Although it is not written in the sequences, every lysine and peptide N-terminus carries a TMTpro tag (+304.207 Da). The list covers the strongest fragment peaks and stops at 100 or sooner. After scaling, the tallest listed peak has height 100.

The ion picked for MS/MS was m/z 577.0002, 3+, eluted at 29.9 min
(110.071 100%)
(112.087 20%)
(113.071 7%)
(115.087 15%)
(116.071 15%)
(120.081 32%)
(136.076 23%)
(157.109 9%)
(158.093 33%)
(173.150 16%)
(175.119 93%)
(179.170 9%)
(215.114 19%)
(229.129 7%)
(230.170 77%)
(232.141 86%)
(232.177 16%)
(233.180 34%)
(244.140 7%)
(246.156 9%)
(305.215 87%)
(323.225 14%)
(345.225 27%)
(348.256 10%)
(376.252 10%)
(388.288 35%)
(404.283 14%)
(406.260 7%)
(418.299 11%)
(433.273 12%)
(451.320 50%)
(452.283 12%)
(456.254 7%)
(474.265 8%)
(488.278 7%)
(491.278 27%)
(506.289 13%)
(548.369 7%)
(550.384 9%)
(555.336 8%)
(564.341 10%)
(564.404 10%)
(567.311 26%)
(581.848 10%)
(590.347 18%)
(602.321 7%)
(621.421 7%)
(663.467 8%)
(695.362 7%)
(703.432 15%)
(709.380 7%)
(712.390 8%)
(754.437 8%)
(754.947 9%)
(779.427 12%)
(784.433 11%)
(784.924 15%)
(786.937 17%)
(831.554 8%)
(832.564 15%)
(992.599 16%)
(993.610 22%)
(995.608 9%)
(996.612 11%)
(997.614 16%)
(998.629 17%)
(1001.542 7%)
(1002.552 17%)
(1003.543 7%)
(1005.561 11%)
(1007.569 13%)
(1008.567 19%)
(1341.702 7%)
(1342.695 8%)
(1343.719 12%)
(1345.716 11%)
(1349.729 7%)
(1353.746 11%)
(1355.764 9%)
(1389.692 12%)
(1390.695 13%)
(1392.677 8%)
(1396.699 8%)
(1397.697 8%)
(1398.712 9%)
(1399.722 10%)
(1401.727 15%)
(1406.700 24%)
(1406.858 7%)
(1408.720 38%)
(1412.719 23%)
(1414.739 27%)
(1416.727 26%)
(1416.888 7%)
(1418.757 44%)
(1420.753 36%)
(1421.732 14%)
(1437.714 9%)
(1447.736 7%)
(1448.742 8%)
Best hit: FDQKQELGR
Chance of being right: 0.99
Elemental formula: C64[13C]14H127N17[15N]4O22
Calculated monoisotopic mass: 1727.9816 Da
Precursor mass error: -1.6 ppm
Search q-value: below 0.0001
Protein match: Matrin-3 (MATR3, P43243)
Position in protein: 488-496
Protein's organism: Homo sapiens
Measured neutral mass: 1727.979 Da
Residues the ladder does not order: none
Matched peaks: imm. R-NH3 (112.087); imm. F (120.081); y1-H2O+ (157.109); y1-NH3+ (158.093); y1+ (175.119); y2-NH3+ (215.114); y2+ (232.141); cleaved tag (305.215); y3+ (345.225); b1+ (452.283); y4-H2O+ (456.254); y4+ (474.265); b4-H2O++ (555.336); b4++ (564.341); b2+ (567.311); y7++ (581.848); y5+ (602.321); b3+ (695.362)

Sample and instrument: The origin of the sample is Homo sapiens. The protease here was trypsin. Run on Orbitrap Exploris 480, fragmented with HCD.